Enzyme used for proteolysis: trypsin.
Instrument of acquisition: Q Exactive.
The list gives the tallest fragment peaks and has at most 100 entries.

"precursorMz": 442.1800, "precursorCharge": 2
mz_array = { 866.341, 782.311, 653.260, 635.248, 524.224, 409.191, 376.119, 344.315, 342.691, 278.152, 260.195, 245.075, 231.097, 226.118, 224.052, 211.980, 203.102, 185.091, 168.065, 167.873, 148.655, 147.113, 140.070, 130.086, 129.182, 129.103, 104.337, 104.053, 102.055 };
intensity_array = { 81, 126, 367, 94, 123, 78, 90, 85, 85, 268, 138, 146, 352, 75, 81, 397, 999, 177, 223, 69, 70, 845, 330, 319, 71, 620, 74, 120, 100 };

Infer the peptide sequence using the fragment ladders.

The 2+ precursor at m/z 442.1800 corresponds to a neutral mass of 882.345 Da.

y series, read from the C-terminus, starting from water plus a proton (19.018):
y1 147.113: +128.095 = K
y2 278.152: +131.039 = M
y3 409.191: +131.039 = M
y4 524.224: +115.033 = D
y5 653.260: +129.036 = E
y6 782.311: +129.051 = E
From the last y ion to the whole peptide (MH+): 101.04 = T

The match is TEEDMMK (calculated mass 882.346 Da).

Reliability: 0.99
Matched peaks: y1 (147.113), y2 (278.152), y3 (409.191), y4 (524.224), y5 (653.260), y6 (782.311), b2 (231.097), y1-H2O (129.103), y1-NH3 (130.086), y5-H2O (635.248), a2 (203.102), internal-ED (245.075), internal-EDM (376.119), E immonium (102.055), M immonium (104.053)